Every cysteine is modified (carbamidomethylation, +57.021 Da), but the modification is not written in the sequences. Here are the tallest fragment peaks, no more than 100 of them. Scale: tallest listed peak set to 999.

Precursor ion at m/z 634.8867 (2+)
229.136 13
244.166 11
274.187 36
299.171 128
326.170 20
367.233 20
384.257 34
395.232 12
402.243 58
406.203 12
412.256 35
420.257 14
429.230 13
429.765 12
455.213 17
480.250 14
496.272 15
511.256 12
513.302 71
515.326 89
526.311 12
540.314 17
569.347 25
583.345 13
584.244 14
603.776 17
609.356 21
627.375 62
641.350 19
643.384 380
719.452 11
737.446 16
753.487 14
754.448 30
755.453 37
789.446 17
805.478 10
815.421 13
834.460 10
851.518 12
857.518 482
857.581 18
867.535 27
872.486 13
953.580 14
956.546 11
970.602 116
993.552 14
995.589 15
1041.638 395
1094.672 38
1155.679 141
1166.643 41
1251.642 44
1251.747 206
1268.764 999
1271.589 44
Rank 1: INALK(hib)QLQVR
Probability: 90%
Mods: hydroxyisobutyrylation on K5; Formula: C56H101N17O16; Monoisotopic mass: 1267.7612 Da; Precursor mass error: -1.9 ppm; Share of listed intensity explained: 78%; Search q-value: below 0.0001; Protein match: Nucleosome assembly protein 1-like 4 (Nap1l4, Q78ZA7); Location: 67-76; Species: Mus musculus; Precursor neutral mass: 1267.759 Da; Order not fixed by the main ion series: none
Peaks accounted for: {"274.187": "y2", "299.171": "b3", "384.257": "a4", "395.232": "b4-17", "402.243": "y3", "412.256": "b4", "513.302": "int NALK(hib)", "515.326": "y4", "609.356": "b5-17", "643.384": "y5", "754.448": "b6", "857.518": "y6", "867.535": "b7", "953.580": "y7-17", "970.602": "y7", "995.589": "b8", "1041.638": "y8", "1094.672": "b9", "1155.679": "y9", "1268.764": "p"}

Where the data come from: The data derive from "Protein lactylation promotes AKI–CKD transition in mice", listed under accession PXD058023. Sample: Mus musculus. Experimental condition: material: kidney. For digestion, trypsin was used. Instrument: timsTOF Pro. Note that fragments of known charge are reported as if singly charged.